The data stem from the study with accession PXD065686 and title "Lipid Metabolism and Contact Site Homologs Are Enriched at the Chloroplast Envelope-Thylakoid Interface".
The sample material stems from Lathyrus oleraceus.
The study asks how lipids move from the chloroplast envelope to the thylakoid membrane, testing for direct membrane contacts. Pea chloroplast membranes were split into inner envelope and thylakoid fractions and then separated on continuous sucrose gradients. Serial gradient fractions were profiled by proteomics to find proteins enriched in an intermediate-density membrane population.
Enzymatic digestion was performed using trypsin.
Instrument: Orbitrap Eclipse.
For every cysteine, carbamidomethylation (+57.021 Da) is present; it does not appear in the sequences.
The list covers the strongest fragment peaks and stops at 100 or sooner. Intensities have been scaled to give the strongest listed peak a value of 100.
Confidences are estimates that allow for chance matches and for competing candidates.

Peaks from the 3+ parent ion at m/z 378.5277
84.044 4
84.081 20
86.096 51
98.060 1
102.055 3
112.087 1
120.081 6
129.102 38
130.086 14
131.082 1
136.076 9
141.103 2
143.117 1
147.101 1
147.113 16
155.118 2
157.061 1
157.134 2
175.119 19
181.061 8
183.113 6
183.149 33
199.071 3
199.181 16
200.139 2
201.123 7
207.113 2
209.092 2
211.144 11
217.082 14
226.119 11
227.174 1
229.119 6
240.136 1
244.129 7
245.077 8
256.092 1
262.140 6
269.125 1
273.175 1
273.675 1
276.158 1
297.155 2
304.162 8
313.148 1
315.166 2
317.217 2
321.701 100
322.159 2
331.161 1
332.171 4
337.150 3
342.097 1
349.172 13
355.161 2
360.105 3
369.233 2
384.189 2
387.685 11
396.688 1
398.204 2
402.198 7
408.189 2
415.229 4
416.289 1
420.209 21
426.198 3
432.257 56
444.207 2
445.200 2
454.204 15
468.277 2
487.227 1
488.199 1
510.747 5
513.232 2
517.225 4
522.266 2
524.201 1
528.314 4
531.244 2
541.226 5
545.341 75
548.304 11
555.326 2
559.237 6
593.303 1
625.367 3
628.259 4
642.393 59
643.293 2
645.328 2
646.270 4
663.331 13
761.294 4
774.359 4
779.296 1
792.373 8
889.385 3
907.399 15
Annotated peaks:
84.044: imm. E-H2O
84.081: imm. K-NH3
86.096: imm. L/I
102.055: imm. E
129.102: y1-H2O
130.086: y1-NH3
147.113: y1
199.181: a2
227.174: b2
244.129: y2-H2O
262.140: y2
315.166: internal DKA
331.161: y3-H2O
332.171: y6++
349.172: y3
360.105: internal DED
387.685: y7-H2O++
396.688: y7++
402.198: y4-H2O
420.209: y4
444.207: internal EDKA
445.200: y8-H2O++
454.204: y8++
488.199: internal DEDK
510.747: y9++
548.304: y5
663.331: y6
774.359: y7-H2O
792.373: y7
889.385: y8-H2O
907.399: y8
ID: LLDEDKASDK, probability 0.99
Chemical formula: C47H80N12O20 | Monoisotopic mass: 1132.5612 Da | Explained intensity: 37% | Cleavages seen: 9 of 9 | Observed mass: 1132.561 Da | Stretches of unproven order: none